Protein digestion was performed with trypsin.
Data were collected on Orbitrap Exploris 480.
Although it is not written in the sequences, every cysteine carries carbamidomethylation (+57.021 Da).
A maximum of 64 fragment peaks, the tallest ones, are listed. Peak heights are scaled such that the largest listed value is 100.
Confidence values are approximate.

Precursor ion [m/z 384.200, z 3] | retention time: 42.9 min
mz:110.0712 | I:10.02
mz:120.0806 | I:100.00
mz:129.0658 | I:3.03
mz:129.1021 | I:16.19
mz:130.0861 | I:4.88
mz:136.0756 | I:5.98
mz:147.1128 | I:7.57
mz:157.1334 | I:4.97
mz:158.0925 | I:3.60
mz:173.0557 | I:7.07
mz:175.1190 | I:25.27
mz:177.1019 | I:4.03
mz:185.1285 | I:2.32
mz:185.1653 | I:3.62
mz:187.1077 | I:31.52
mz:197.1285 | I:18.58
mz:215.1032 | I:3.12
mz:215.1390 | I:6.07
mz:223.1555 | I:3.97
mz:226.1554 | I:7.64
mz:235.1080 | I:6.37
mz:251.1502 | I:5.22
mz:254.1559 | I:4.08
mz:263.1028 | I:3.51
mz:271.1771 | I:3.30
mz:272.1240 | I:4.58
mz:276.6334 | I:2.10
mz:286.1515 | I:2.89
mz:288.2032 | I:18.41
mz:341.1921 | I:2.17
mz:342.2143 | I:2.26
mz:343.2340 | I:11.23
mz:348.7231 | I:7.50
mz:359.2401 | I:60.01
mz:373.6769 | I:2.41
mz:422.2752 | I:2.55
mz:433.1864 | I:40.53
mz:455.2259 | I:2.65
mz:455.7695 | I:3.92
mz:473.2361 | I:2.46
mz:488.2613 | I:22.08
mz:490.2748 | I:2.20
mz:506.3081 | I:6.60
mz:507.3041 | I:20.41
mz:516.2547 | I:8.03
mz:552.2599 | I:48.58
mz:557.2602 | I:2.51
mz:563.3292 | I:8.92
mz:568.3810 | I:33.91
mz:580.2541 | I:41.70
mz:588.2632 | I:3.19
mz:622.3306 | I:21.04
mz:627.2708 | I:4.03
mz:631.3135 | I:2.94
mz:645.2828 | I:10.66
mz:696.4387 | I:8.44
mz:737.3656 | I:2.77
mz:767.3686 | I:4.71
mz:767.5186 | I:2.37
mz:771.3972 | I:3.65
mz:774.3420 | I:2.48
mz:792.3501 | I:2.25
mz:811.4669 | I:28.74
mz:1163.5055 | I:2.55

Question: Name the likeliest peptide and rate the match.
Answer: KQESDGFAIR (confidence 99%)

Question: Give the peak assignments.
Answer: 120.08 b2-H2O++, 359.24 y3+, 175.12 y1+, 288.20 y2+, 645.28 b6+, 563.33 y5+, 506.31 y4+, 627.27 b6-H2O+, 158.09 y1-NH3+, 271.18 y2-NH3+, 588.26 b5+, 455.23 b4-H2O+, 774.34 b7-H2O+, 473.24 b4+, 342.21 y3-NH3+, 792.35 b7+

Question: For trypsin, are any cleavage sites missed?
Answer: n = 1; after K1.